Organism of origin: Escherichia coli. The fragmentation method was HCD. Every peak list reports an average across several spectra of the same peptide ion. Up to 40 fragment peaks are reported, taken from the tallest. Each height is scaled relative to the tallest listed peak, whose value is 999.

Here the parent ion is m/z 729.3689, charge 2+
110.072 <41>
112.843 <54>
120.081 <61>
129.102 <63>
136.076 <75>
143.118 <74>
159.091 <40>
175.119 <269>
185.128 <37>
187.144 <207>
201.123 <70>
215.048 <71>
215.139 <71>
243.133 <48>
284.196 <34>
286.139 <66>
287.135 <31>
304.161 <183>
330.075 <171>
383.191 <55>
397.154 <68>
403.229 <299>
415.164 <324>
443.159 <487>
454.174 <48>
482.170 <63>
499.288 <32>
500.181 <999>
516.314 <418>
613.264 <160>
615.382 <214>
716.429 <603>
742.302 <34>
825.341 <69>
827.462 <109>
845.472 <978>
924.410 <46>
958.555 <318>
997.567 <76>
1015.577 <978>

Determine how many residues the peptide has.
It contains 13 residues.

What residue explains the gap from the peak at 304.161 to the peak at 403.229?
The match is valine (V): gap 99.068, residue mass 99.068.

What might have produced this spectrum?
C(+39.99)ADLGLETVIVER (confidence 99%)

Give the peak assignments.
500.181,b5
845.472,y7
1015.577,y9
716.429,y6
443.159,b4
516.314,y4
415.164,a4
958.555,y8
403.229,y3
175.119,y1
615.382,y5
304.161,y2
330.075,b3
613.264,b6
827.462,y7-H2O
997.567,y9-H2O
215.139,internal-LE-CO
215.048,b2
201.123,internal-TV
825.341,b8-H2O
286.139,internal-DLG
482.170,b5-H2O
243.133,internal-LE
924.410,b9-H2O
742.302,b7
284.196,internal-LGL
499.288,y4-NH3
287.135,y2-NH3